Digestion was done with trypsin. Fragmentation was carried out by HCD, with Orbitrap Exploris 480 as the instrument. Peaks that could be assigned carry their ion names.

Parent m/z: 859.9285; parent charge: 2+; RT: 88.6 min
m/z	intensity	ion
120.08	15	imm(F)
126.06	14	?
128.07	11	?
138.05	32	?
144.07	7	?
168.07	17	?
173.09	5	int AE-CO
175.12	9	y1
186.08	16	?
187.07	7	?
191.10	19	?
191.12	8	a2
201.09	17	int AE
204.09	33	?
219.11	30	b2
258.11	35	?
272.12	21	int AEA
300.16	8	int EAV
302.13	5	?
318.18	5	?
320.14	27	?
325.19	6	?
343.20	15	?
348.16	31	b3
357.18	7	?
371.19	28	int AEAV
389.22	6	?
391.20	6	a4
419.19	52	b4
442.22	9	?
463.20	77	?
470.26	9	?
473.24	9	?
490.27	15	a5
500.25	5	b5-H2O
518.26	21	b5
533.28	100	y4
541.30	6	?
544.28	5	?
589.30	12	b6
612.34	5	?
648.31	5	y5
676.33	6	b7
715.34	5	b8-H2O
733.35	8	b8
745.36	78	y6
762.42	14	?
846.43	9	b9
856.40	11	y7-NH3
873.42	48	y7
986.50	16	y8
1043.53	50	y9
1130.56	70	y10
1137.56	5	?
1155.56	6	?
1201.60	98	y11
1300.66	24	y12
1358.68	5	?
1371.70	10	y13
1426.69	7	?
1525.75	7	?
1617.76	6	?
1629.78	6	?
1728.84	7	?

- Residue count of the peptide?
  The peptide is 16 residues long.

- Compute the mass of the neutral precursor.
  1717.842 Da, calculated as (m/z − 1.00728) × 2.

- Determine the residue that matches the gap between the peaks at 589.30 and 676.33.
  It works out to 87.03, which fits serine (S) (residue mass 87.03).

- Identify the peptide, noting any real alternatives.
  FAEAVASGIQPDPNFR
Certainty: near certain, 99%
Next best: none

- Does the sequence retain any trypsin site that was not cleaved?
  None were missed.

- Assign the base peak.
  The m/z 533.28 peak is y4, meaning the last 4 residues (PNFR), charge 1+.